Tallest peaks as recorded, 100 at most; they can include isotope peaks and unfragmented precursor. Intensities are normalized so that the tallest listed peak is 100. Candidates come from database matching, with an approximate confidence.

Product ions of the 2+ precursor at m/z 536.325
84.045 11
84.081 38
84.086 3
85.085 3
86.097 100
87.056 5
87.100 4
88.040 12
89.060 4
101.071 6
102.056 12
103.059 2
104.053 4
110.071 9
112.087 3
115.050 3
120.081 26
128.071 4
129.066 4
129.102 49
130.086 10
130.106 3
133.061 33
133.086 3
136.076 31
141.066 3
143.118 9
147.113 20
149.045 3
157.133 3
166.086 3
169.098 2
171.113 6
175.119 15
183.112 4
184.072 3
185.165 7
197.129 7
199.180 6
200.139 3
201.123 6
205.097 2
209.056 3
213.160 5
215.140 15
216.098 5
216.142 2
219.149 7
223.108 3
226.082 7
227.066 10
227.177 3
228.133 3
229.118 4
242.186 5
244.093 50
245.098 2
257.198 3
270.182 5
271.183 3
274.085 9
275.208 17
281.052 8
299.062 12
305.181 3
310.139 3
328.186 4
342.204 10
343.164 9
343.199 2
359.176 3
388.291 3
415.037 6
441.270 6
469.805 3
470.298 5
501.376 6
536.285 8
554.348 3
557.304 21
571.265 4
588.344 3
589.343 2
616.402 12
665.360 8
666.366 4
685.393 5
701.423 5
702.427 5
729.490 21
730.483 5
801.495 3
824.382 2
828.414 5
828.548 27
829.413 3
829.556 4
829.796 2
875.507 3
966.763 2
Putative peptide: DQVIDLIKK [99%]
Modified residues: none; Monoisotopic mass: 1070.6336 Da; Explained intensity: 52%; Observed mass: 1070.635 Da; Stretches of unproven order: D1-Q2
Assigned peaks: 147.11 y1; 275.21 y2; 388.29 y3; 501.38 y4; 616.40 y5; 729.49 y6; 828.55 y7; 244.09 b2; 343.16 b3; 571.27 b5; 129.10 y1-H2O; 130.09 y1-NH3; 257.20 y2-H2O; 469.81 y8-H2O++; 470.30 y8-NH3++; 226.08 b2-H2O; 227.07 b2-NH3; 88.04 a1; 216.10 a2; 328.19 VID internal; 342.20 IDL internal; 441.27 VIDL internal; 84.05 imm(Q-NH3); 84.08 imm(K-NH3); 86.10 imm(L/I); 101.07 imm(Q); 85.09 imm(K-NH3) isotope; 87.10 imm(L/I) isotope; 130.11 y1-H2O isotope; 245.10 b2 isotope; 829.56 y7 isotope

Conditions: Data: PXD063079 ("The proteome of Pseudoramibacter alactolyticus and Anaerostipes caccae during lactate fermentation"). Organisms in this study: Anaerostipes caccae and Pseudoramibacter alactolyticus. Experimental condition: material: cells; time: mid-exponential phase. For digestion, trypsin was used. Spectra were acquired by HCD fragmentation; the instrument was Q Exactive.